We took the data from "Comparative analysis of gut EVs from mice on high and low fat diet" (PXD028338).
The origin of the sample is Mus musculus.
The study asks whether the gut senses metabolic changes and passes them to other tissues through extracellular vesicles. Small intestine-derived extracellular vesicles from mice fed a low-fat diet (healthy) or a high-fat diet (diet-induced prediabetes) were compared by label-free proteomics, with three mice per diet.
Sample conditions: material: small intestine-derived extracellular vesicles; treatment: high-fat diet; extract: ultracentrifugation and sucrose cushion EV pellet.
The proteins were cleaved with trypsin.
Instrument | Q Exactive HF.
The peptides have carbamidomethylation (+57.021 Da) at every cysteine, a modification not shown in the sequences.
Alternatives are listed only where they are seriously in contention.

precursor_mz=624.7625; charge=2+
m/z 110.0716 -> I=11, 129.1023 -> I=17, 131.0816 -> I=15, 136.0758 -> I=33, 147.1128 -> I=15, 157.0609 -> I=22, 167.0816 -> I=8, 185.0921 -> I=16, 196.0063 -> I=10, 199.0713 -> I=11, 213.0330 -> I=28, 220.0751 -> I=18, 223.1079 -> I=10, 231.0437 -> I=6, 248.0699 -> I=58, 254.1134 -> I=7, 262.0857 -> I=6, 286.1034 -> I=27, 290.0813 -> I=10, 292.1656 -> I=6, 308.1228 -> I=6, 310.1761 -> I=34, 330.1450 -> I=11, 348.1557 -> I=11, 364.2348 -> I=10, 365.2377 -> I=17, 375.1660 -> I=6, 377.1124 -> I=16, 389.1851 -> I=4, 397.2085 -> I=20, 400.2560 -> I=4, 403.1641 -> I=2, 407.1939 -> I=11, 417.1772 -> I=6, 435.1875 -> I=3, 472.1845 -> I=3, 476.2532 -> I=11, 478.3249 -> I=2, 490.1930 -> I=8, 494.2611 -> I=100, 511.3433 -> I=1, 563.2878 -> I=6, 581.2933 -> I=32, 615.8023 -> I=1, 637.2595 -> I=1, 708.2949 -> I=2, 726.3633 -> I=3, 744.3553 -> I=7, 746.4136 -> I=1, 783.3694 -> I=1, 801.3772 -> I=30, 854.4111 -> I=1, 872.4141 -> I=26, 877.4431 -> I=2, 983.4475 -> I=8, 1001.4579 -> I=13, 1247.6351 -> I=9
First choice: SCEAGYSPSYK, firm, 99%
PTMs: only the fixed ones
Share of listed intensity explained: 69%
Bond coverage: 9 of 10
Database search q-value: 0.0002
From protein: Cathepsin B (Ctsb, P10605)
Position in protein: 210-220
Neutral mass: 1247.510 Da
Interpreted peaks: y1-H2O (129.10) | immonium Y (136.08) | y1 (147.11) | internal SP-H2O (167.08) | internal SP (185.09) | a2 (220.08) | b2 (248.07) | internal CE-CO (262.09) | internal CE (290.08) | y2-H2O (292.17) | internal GYS (308.12) | y2 (310.18) | internal YSP-H2O (330.15) | internal YSP (348.16) | b3 (377.11) | y3 (397.21) | internal YSPS (435.19) | y4-H2O (476.25) | y4 (494.26) | y5-H2O (563.29) | y5 (581.29) | y6 (744.36) | y7-H2O (783.37) | y7 (801.38) | y8-H2O (854.41) | y8 (872.41) | y9-H2O (983.45) | y9 (1001.46)